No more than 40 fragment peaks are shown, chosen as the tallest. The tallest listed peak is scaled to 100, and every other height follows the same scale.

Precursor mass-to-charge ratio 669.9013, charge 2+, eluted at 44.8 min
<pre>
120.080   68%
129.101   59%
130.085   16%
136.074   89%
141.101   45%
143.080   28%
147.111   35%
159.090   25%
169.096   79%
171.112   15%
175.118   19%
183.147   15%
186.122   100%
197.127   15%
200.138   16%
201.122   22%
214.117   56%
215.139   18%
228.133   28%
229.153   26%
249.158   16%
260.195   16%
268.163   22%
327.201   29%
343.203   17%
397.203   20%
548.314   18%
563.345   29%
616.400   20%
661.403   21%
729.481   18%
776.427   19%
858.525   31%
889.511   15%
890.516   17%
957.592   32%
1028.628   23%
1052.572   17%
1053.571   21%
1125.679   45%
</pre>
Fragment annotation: 186.122 [a2+], 129.101 [y1-H2O+], 214.117 [b2+], 1125.679 [y11+], 147.111 [y1+], 957.592 [y9+], 858.525 [y8+], 563.345 [y11++], 1028.628 [y10+], 268.163 [int VPA], 616.400 [y6+], 397.203 [int PAVE], 729.481 [y7+], 260.195 [y2+], 130.085 [y1-NH3+]
ID: NVPAVELGSIVIK - almost certain, 99%
PTMs: none
Molecular formula: C61H107N15O18
Cleavages seen: 8 of 12
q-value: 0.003
Neutral mass: 1337.788 Da
Peptide ends: one end was not made by the enzyme

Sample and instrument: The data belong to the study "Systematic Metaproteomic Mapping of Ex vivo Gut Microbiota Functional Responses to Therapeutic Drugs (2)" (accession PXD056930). Sample details: organism: human gut metagenome; material: feces (ex vivo cultured gut microbiota). Peptides were generated by digestion with trypsin. Acquired on Orbitrap Exploris 480 with HCD.